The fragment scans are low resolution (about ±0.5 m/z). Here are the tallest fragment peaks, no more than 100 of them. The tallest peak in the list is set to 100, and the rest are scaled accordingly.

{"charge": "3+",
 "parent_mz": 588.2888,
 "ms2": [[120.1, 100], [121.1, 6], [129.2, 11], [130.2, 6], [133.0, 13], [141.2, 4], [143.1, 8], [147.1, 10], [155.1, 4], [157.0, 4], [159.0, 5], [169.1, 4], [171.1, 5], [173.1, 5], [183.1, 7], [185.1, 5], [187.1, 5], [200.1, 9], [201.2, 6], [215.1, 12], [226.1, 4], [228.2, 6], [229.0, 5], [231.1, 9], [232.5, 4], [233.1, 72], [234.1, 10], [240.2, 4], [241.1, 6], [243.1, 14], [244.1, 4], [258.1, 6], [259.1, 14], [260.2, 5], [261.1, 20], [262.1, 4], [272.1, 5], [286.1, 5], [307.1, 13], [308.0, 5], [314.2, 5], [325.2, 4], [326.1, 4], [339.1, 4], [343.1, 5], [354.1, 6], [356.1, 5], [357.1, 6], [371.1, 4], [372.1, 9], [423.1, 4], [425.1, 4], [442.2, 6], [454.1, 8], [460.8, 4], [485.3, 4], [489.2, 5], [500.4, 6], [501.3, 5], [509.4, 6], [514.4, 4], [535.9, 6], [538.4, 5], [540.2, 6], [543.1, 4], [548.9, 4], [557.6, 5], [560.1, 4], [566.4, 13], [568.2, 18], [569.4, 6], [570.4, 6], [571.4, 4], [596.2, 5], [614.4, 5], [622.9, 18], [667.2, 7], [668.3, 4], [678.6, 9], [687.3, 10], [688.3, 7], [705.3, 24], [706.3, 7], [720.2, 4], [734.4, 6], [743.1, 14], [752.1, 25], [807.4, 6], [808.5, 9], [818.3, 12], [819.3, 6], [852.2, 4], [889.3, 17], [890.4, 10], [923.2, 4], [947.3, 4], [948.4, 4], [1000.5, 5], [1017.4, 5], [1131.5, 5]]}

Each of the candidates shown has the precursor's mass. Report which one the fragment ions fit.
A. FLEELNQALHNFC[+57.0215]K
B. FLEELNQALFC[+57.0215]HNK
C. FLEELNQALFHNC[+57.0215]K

A fits best. Matches among the b and y ions: 16 for A, 14 for B and 14 for C.

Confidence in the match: 0.99
Fragment ions: F immonium 120.1 | a2 233.1 | y12^2 752.1 | y5 705.3 | b2 261.1 | y10^2 622.9 | y4 568.2 | y7 889.3 | b2-18 243.1 | y9^2 566.4 | y2 307.1 | y6 818.3 | y1 147.1 | y11^2 or y5-18 687.3 | y7 isotope 890.4 | b3-18 372.1 | y13^2 808.5 | y3 454.1 | y5 isotope 706.3 | y8^2 509.4 | y4 isotope 569.4 | y6 isotope 819.3 | y9 1131.5 | y8 1017.4